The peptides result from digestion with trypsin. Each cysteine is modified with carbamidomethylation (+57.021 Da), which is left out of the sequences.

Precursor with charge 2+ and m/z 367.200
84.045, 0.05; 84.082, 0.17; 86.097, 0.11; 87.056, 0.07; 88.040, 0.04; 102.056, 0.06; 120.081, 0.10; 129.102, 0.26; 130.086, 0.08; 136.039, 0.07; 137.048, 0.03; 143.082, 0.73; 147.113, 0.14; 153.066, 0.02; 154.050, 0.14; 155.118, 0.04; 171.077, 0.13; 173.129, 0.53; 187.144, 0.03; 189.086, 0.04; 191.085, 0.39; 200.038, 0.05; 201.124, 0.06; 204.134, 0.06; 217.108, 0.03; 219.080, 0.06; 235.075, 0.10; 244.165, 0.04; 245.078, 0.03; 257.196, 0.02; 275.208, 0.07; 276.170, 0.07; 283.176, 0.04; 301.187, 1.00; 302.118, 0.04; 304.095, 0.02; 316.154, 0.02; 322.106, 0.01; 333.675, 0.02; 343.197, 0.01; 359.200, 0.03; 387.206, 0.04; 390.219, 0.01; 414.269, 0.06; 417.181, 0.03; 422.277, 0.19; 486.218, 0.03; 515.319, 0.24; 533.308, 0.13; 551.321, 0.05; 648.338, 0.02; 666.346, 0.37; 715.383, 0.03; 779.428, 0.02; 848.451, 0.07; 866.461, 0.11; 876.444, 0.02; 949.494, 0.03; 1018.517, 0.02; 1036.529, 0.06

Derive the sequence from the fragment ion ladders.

The precursor sits at m/z 367.200 with charge 2+, so the neutral mass is 732.385 Da.

y-ion series, C-terminus onward, starting at 19.018 (water plus a proton):
y1 147.113: +128.095 = K
y2 204.134: +57.021 = G
y3 301.187: +97.053 = P
y4 414.269: +113.082 = L/I
y5 515.319: +101.050 = T
Between the last y ion and the whole peptide (MH+): 218.07 = maybe A + M(+15.99), or M + S; order not shown

The steps fix [gap 218.07]TLPGK, where a mass stands for residues that they leave open. L stands for leucine or isoleucine, which have the same mass.

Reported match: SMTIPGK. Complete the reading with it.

Gap 218.07 -> SM (218.073)
The whole peptide comes to 732.384 Da, against 732.385 measured.

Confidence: secure
Fragment matches: y1 = 147.11, y2 = 204.13, y3 = 301.19, y4 = 414.27, y5 = 515.32, b2 = 219.08, y1-H2O = 129.10, y1-NH3 = 130.09, y3-H2O = 283.18, b3-H2O = 302.12, a2 = 191.09, K-NH3 immonium = 84.08, L/I immonium = 86.10
Likely also present: SM(+15.99)SIDEFKK [z=3] - b2 = 235.08, y2 = 275.21, b3 = 322.11, y3 = 422.28, y4 = 551.32, y5 = 666.35, y6 = 779.43, y7 = 866.46